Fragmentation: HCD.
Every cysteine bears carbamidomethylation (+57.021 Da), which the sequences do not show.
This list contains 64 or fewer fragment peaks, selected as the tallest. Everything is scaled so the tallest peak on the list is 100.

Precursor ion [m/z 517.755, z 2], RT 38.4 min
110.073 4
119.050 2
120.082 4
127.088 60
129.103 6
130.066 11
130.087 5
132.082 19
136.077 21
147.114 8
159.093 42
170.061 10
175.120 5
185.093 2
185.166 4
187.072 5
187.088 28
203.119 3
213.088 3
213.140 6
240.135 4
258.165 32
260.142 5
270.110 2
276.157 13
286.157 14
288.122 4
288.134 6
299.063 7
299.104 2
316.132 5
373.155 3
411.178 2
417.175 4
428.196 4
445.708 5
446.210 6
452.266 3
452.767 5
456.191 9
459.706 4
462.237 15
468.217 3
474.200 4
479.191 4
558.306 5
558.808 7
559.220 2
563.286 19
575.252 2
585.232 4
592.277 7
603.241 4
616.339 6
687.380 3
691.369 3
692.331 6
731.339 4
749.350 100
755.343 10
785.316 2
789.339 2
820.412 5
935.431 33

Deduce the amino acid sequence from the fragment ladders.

In neutral form, the 2+ precursor at m/z 517.755 has a mass of 1033.495 Da.

Reading the y ions from the C-terminus, with water plus a proton (19.018) as the start:
y1 147.114: +128.096 = K
y2 276.157: +129.043 = E
y3 462.237: +186.080 = W
y4 563.286: +101.049 = T
y5 692.331: +129.045 = E
y6 749.350: +57.019 = G
y7 935.431: +186.081 = W
From the last y ion to the whole peptide (MH+): 99.07 = V

VWGETWEK is the matched peptide, and its calculated mass is 1033.487 Da.

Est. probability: 99%
Annotated peaks:
147.11,y1
276.16,y2
462.24,y3
563.29,y4
692.33,y5
749.35,y6
935.43,y7
468.22,y7²⁺
286.16,b2
129.10,y1-H2O
130.09,y1-NH3
731.34,y6-H2O
459.71,y7-NH3²⁺
258.17,a2
187.07,internal-GE
260.14,internal-TW-CO
270.11,internal-GET-H2O
288.12,internal-GET
288.13,internal-TW
316.13,internal-WE
373.16,internal-WGE
474.20,internal-WGET
159.09,immonium W